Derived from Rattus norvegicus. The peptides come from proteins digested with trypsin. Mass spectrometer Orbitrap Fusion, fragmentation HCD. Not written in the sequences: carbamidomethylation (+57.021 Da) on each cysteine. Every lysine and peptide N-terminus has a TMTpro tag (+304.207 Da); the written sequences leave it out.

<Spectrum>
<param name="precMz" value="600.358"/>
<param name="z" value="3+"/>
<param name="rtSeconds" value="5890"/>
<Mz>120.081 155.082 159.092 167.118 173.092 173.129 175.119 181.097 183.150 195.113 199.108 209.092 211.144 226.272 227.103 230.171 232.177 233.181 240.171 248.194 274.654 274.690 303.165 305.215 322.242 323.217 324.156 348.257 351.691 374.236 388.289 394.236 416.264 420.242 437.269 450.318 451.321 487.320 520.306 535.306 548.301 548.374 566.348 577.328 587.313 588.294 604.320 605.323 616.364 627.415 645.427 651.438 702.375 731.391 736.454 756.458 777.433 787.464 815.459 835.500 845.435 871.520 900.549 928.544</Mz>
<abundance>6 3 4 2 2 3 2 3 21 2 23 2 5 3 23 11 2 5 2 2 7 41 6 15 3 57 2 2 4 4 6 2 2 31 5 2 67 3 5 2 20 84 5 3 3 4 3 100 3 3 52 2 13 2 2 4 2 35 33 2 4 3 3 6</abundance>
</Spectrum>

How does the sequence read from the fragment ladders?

Neutral mass 1798.052 Da (precursor m/z 600.358, 3+).

y fragments, read from the C-terminus, starting with one water and one proton (19.018):
y1 451.321: +432.303 = K(+304.21)
y2 548.374: +97.053 = P
y3 645.427: +97.053 = P
y5 871.520: +226.093 = possibly E + P
Gap between the last y ion and the whole peptide (MH+): 927.54 = a gap that this step does not resolve

The b series is read from the N-terminus and starts from a proton (1.007):
b1 420.242: +419.235 = D with the terminal +304.21
b2 548.301: +128.059 = Q
b3 605.323: +57.022 = G
b4 702.375: +97.052 = P
b5 815.459: +113.084 = L/I
b6 928.544: +113.085 = L/I

Combined: DQGPLL[gap 226.093]PPK. These steps give only the mass of each gap. Read L as L or I.

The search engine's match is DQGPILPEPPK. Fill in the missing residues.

226.093 Da is PE, whose residues add up to 226.095.
Peptide mass: 1798.049 Da (calculated).

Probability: 0.99
Interpreted peaks:
605.32 b3
548.37 y2
451.32 y1
323.22 y3^2+
645.43 y3
274.69 y2^2+
787.46 a5
815.46 b5
420.24 b1
199.11 int PE-CO
227.10 int PE
183.15 int PI-CO
548.30 b2
305.22 cleaved tag
702.38 b4
928.54 b6
211.14 int PI
520.31 a2
756.46 y4-H2O
588.29 b3-NH3
577.33 a3
627.42 y3-H2O
587.31 b3-H2O
871.52 y5
900.55 a6
155.08 int GP
195.11 int PP
324.16 int PEP
209.09 int PE-H2O
167.12 int PP-CO